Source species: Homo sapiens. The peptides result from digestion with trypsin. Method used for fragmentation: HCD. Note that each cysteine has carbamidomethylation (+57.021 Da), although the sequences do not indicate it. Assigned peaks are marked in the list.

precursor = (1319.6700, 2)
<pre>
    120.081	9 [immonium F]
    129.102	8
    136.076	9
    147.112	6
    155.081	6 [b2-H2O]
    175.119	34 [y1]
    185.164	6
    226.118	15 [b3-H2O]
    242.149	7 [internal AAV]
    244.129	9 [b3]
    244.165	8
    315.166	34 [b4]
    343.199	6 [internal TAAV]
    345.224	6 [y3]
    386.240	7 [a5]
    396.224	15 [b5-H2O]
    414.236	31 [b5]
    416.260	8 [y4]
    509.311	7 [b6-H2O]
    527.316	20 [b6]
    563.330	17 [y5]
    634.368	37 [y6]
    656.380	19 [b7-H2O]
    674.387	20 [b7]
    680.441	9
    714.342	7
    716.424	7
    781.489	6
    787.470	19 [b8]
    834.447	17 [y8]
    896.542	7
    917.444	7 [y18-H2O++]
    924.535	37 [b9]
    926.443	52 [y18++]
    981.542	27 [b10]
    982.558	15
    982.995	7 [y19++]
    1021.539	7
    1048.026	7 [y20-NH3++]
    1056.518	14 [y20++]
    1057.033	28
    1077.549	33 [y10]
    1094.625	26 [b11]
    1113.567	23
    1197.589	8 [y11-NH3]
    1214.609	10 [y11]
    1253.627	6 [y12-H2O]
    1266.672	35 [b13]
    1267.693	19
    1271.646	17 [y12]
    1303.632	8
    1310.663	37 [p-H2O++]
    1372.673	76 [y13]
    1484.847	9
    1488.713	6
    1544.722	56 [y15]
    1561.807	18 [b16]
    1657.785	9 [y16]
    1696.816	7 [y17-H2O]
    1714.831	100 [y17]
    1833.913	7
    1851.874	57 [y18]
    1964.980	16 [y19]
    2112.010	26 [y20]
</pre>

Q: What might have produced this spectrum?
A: ATAAVIFLHGLGDTGHGWAEAFAGIR - high, 99%

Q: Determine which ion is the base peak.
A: The annotation at m/z 1714.831 is y17, which stands for the last 17 residues (GLGDTGHGWAEAFAGIR), charge 1+.